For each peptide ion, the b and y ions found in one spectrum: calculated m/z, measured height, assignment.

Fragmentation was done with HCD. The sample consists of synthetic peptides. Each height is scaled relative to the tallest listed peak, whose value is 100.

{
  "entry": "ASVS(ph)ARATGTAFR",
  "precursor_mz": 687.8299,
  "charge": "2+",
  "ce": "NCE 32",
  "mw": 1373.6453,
  "x": [159.076, 175.119, 322.187, 440.243, 475.762, 494.272, 551.294, 559.261, 652.341, 723.378],
  "relInt": [6, 57, 4, 14, 100, 4, 35, 8, 18, 47],
  "ion": ["b2", "y1", "y2", "y8(2+)", "y9(2+)", "y4", "y5", "y10(2+)", "y6", "y7"]
}

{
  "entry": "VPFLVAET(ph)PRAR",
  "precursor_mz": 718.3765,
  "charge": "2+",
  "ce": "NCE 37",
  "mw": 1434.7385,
  "x": [175.119, 197.128, 246.156, 344.197, 457.281, 499.310, 546.782, 556.349, 880.404, 979.472, 1239.625],
  "relInt": [43, 97, 20, 100, 79, 86, 11, 16, 26, 25, 14],
  "ion": ["y1", "b2", "y2", "b3", "b4", "y4", "y9(2+)", "b5", "y7", "y8", "y10"]
}

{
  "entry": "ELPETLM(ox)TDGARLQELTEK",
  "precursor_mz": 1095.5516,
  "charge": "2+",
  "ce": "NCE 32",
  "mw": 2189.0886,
  "x": [147.113, 243.134, 276.155, 377.203, 490.287, 786.390, 861.441, 974.488, 1016.573, 1031.030, 1144.632, 1259.659, 1360.707, 1443.715, 1507.742],
  "relInt": [15, 4, 7, 21, 16, 4, 14, 100, 4, 10, 34, 11, 12, 5, 4],
  "ion": ["y1", "b2", "y2", "y3", "y4", "b14(2+)", "y15(2+)", "y17(2+)", "y8", "y18(2+)", "y10", "y11", "y12", "b13", "y13"]
}

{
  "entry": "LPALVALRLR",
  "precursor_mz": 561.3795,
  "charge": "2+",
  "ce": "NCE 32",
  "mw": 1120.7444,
  "x": [175.119, 211.144, 282.181, 288.203, 395.265, 420.793, 444.304, 456.311, 494.334, 504.837, 557.388, 565.371, 628.425, 727.494, 834.556, 840.578, 911.615, 947.640, 1008.668],
  "relInt": [20, 12, 25, 4, 9, 3, 3, 6, 5, 100, 5, 3, 12, 14, 7, 7, 11, 8, 3],
  "ion": ["y1", "b2", "b3", "y2", "b4", "y7(2+)", "y3", "y8(2+)", "b5", "y9(2+)", "y4", "b6", "y5", "y6", "b8", "y7", "y8", "b9", "y9"]
}

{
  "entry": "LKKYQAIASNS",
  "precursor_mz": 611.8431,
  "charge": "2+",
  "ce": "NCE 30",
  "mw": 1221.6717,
  "x": [220.093, 242.186, 307.125, 378.162, 423.266, 458.784, 502.300, 559.322, 661.403, 732.440, 845.524, 916.561, 981.500, 1003.594],
  "relInt": [76, 33, 44, 49, 17, 27, 15, 52, 28, 46, 100, 71, 31, 47],
  "ion": ["y2", "b2", "y3", "y4", "b7(2+)", "b8(2+)", "b9(2+)", "b10(2+)", "b5", "b6", "b7", "b8", "y9", "b9"]
}

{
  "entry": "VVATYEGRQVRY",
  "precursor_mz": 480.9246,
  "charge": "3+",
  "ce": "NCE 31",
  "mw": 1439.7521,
  "x": [182.081, 199.144, 389.720, 454.241, 535.773, 565.309, 586.296, 621.815, 630.346, 671.349],
  "relInt": [9, 9, 5, 2, 4, 2, 11, 100, 2, 20],
  "ion": ["y1", "b2", "y6(2+)", "y7(2+)", "y8(2+)", "y4", "y9(2+)", "y10(2+)", "b11(2+)", "y11(2+)"]
}

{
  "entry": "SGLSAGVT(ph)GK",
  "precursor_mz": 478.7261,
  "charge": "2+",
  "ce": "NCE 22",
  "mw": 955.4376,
  "x": [145.061, 147.113, 204.134, 258.145, 345.177, 350.157, 385.148, 406.699, 416.214, 435.210, 473.235, 484.217, 541.238, 572.304, 612.275, 699.307, 812.391, 869.413],
  "relInt": [6, 3, 3, 29, 14, 2, 5, 18, 8, 2, 2, 3, 42, 2, 39, 100, 7, 3],
  "ion": ["b2", "y1", "y2", "b3", "b4", "y7(2+)", "y3", "y8(2+)", "b5", "y9(2+)", "b6", "y4", "y5", "b7", "y6", "y7", "y8", "y9"]
}

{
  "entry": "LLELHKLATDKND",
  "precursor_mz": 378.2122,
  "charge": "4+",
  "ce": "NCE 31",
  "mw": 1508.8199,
  "x": [134.045, 227.175, 248.088, 296.632, 347.849, 356.218, 367.732, 376.183, 385.544, 428.558, 452.740, 466.253, 491.210, 521.270, 577.812, 592.257, 642.333, 663.294, 734.456, 776.378, 904.473],
  "relInt": [43, 21, 51, 8, 8, 8, 7, 60, 7, 8, 22, 33, 63, 100, 78, 51, 64, 47, 10, 34, 46],
  "ion": ["y1", "b2", "y2", "y5(2+)", "y9(3+)", "b3", "b6(2+)", "y3", "y10(3+)", "y11(3+)", "y8(2+)", "y12(3+)", "y4", "y9(2+)", "y10(2+)", "y5", "y11(2+)", "y6", "b6", "y7", "y8"]
}

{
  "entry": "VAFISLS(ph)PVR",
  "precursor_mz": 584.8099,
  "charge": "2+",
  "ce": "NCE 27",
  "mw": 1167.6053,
  "x": [171.113, 175.119, 318.181, 369.681, 371.240, 426.223, 431.265, 499.757, 518.297, 535.276, 538.238, 651.323, 738.355, 851.439, 998.507, 1069.544],
  "relInt": [35, 8, 47, 3, 18, 6, 8, 19, 4, 10, 11, 14, 100, 47, 36, 13],
  "ion": ["b2", "y1", "b3", "y6(2+)", "y3", "y7(2+)", "b4", "y8(2+)", "b5", "y9(2+)", "y4", "y5", "y6", "y7", "y8", "y9"]
}

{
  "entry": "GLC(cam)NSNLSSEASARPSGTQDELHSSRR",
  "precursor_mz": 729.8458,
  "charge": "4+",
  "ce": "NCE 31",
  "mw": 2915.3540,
  "x": [169.100, 171.113, 175.119, 331.143, 378.217, 442.738, 595.298, 618.977, 643.316, 661.991, 691.002, 720.013, 724.333, 735.358, 757.707, 795.722, 824.732, 862.747, 916.090, 1079.515],
  "relInt": [1, 8, 4, 10, 2, 14, 2, 6, 2, 7, 22, 100, 2, 5, 39, 57, 73, 92, 48, 2],
  "ion": ["y4(3+)", "b2", "y1", "b3", "y6(2+)", "y7(2+)", "y16(3+)", "y17(3+)", "y11(2+)", "y18(3+)", "y19(3+)", "y20(3+)", "b14(2+)", "y13(2+)", "y21(3+)", "y22(3+)", "y23(3+)", "y24(3+)", "y25(3+)", "y20(2+)"]
}

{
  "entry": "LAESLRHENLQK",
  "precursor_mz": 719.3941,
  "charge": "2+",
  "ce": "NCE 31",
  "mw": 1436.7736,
  "x": [147.113, 185.128, 275.171, 388.255, 401.203, 462.754, 468.749, 502.298, 525.770, 562.812, 582.312, 627.333, 631.341, 646.341, 662.852, 670.388, 768.400, 807.447, 924.501, 936.490, 1037.585, 1050.533, 1124.617, 1163.617, 1253.660, 1291.675],
  "relInt": [56, 15, 33, 25, 2, 3, 4, 14, 68, 15, 48, 16, 6, 100, 18, 19, 7, 11, 5, 26, 3, 25, 8, 36, 6, 16],
  "ion": ["y1", "b2", "y2", "y3", "b4", "y7(2+)", "b8(2+)", "y4", "b9(2+)", "y9(2+)", "b10(2+)", "y10(2+)", "y5", "b11(2+)", "y11(2+)", "b6", "y6", "b7", "y7", "b8", "y8", "b9", "y9", "b10", "y10", "b11"]
}

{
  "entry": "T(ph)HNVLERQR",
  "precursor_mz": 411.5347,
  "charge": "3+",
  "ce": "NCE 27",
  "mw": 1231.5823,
  "x": [175.119, 230.143, 294.664, 303.178, 400.741, 457.762, 526.291],
  "relInt": [4, 7, 1, 2, 15, 100, 23],
  "ion": ["y1", "y3(2+)", "y4(2+)", "y2", "y6(2+)", "y7(2+)", "y8(2+)"]
}

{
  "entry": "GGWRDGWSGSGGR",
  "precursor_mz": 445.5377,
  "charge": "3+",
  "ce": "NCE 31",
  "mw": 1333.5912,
  "x": [115.050, 175.119, 188.601, 217.111, 232.140, 260.627, 289.162, 376.194, 408.183, 433.215, 451.699, 457.231, 517.742, 520.247, 572.258, 610.781, 629.279, 706.327, 763.348, 815.358, 902.390, 959.412],
  "relInt": [5, 22, 6, 2, 6, 2, 30, 40, 4, 100, 5, 6, 10, 91, 9, 16, 24, 2, 1, 17, 2, 3],
  "ion": ["b2", "y1", "y4(2+)", "y5(2+)", "y2", "y6(2+)", "y3", "y4", "b7(2+)", "y5", "b8(2+)", "b4", "y10(2+)", "y6", "b5", "y11(2+)", "b6", "y7", "y8", "b7", "b8", "b9"]
}